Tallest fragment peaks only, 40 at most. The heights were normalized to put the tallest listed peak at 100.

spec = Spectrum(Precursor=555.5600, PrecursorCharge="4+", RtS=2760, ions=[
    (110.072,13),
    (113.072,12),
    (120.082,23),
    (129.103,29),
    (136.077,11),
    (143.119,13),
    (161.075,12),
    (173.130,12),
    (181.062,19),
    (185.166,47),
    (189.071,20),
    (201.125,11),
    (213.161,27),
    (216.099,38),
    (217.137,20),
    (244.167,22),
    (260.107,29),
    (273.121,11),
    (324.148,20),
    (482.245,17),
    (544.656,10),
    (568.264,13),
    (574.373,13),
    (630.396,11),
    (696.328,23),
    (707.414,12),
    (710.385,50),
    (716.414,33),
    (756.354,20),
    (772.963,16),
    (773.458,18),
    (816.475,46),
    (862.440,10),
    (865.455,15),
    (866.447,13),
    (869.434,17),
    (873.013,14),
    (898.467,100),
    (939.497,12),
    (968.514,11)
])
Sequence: SQGMALSLGDKINLSQKKTSI
Estimated probability: 0.90
Calculated mass: 2218.1991 Da
Mass error: +5.3 ppm
Bond coverage: 7 of 20
Protein's organism: Homo sapiens
Observed mass: 2218.211 Da
Peak identities: y11^2+ = 630.396; y13^2+ = 716.414; y14^2+ = 772.963; y15^2+ = 816.475; y15^3+ = 544.656; y16^2+ = 873.013; b2 = 216.099; b3 = 273.121; y2-H2O = 201.125; y7-H2O = 773.458; y13-H2O^2+ = 707.414; int GMA = 260.107

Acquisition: Sampled organism(s): Homo sapiens. The peptide ions were fragmented by HCD.